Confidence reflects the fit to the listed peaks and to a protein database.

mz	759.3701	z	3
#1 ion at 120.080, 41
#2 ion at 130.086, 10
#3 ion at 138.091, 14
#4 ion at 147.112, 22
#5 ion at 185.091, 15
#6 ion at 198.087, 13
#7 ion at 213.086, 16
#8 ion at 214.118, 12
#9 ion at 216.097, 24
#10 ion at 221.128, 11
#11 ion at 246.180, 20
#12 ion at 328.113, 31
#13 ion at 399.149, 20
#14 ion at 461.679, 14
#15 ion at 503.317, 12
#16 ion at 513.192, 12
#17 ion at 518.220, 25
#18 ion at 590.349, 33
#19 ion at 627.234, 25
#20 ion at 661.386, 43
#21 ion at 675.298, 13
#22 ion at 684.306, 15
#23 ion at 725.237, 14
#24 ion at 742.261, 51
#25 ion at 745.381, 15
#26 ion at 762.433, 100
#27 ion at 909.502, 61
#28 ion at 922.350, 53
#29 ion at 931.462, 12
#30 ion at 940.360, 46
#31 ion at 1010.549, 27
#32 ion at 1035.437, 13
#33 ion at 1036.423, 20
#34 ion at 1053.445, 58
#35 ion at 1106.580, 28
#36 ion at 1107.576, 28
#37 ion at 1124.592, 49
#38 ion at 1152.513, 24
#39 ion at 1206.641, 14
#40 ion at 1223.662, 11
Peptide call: DPDANNDPTLVNTFTASSAVVK
Confidence: 0.90
Also possible: PDDANNDPTLVNTFTASSAVVK, probability 0.10
Two adjacent residues could be the other way round.
Modifications: none | Chemical formula: C97H154N26O37 | Monoisotopic mass: 2275.0968 Da | Intensity explained: 89% | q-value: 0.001 | Observed mass: 2275.088 Da | Stretches of unproven order: D1-P2, P8-T9, S18-V20
Identified fragments (first sequence): 147.112 y1 +K, 246.180 y2 +V, 503.317 y5 +SAV, 590.349 y6 +S, 661.386 y7 +A, 762.433 y8 +T, 909.502 y9 +F, 1010.549 y10 +T, 1124.592 y11 +N, 1223.662 y12 +V, 213.086 b2 +DP, 328.113 b3 +D, 399.149 b4 +A, 513.192 b5 +N, 627.234 b6 +N, 742.261 b7 +D, 940.360 b9 +PT, 1053.445 b10 +L, 1152.513 b11 +V, 130.086 y1-NH3, 1106.580 y11-H2O, 1206.641 y12-NH3, 725.237 b7-NH3, 922.350 b9-H2O, 1035.437 b10-H2O, 1036.423 b10-NH3, 185.091 a2, 198.087 internal-NT-H2O, 214.118 internal-VN, 216.097 internal-NT, 120.080 immonium F, 1107.576 y11-H2O 13C

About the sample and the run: organism=Nitrososphaera viennensis EN76. Sample conditions: strain: EN76; material: membrane protein complex (ammonia monooxygenase band); treatment: DSSO cross-linking; medium: freshwater medium with ammonium chloride and pyruvate, continuous culture; extract: DDM membrane extract, BN-PAGE band 7. Cleavage enzyme: trypsin. The peptide ions were fragmented by HCD; the mass spectrometer was Q Exactive HF.